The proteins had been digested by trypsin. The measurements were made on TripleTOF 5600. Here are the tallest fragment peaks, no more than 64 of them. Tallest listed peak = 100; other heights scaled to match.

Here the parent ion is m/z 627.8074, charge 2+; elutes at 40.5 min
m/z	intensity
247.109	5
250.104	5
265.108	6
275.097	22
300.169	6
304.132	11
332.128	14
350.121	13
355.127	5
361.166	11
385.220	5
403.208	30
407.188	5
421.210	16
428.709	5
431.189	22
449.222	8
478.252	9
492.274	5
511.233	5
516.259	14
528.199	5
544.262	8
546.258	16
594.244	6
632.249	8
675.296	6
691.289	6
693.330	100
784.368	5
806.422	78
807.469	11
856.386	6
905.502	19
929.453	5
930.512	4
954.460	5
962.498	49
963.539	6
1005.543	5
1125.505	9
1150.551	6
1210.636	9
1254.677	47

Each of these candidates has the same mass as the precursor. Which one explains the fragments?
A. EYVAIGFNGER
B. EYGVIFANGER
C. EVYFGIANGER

B. Matched fragment ions of the b and y series: 1 for A, 5 for B and 1 for C.

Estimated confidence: 99%
Peaks accounted for:
- b(3)-H2O, 332.128
- b(4)-H2O, 431.189
- y(5), 546.258
- y(6), 693.330
- y(7), 806.422
- y(8), 905.502
- y(9), 962.498